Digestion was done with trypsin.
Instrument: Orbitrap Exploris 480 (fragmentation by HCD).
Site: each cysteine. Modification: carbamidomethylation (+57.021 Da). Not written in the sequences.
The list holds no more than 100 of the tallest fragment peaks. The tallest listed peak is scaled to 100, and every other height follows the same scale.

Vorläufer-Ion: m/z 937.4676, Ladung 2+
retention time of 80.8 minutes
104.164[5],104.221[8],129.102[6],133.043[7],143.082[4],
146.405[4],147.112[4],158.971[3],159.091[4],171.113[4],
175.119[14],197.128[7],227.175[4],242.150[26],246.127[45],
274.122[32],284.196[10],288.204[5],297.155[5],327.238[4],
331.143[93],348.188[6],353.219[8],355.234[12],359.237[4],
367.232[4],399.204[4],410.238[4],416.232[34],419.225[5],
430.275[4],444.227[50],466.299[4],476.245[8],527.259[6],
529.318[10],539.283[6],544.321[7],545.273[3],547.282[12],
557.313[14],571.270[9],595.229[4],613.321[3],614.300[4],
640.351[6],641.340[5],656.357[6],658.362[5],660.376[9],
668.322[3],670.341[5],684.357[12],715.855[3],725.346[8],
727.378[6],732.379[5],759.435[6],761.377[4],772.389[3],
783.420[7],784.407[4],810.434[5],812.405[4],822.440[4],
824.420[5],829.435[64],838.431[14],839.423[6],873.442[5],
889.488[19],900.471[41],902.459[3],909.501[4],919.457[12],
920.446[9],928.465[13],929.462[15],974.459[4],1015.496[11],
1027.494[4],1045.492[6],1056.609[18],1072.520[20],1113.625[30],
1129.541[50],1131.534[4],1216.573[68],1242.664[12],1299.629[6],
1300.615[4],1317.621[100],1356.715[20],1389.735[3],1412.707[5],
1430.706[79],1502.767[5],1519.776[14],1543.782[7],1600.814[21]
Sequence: CIGILTSGGDAPGMNAAIR, probability 99%
Chemical formula: C77H132N24O26S2; Calculated monoisotopic mass: 1872.9186 Da; Matched intensity: 65%; Cleavages seen: 16 of 18; Stretches of unproven order: C1-I2, G13-M14
Ions assigned:
mz,ion
175.119,y1
288.204,y2
359.237,y3
430.275,y4
544.321,y5
732.379,y7
829.435,y8
900.471,y9
1015.496,y10
1072.520,y11
1129.541,y12
1216.573,y13
1317.621,y14
1430.706,y15
715.855,y15++
1543.782,y16
772.389,y16++
1600.814,y17
274.122,b2
331.143,b3
444.227,b4
557.313,b5
658.362,b6
974.459,b10
1045.492,b11
812.405,y8-NH3
1412.707,y15-H2O
640.351,b6-H2O
727.378,b7-H2O
784.407,b8-H2O
1027.494,b11-H2O
133.043,a1
246.127,a2
416.232,a4
529.318,a5
928.465,precursor-H2O++
171.113,IG internal
227.175,IL internal
284.196,IGI internal
Probable second peptide in the scan: AAVLYNEGPSLVIAGAGSGK, 2+, precursor 937.51. Ions: b2 143.082, y1 147.112, b3 242.150, y4 348.188, b4 355.234, y5 419.225, y6 476.245, y7 547.282, y9 759.435, b7 761.377, y12 1056.609, y13 1113.625, y14 1242.664, y15 1356.715, y16 1519.776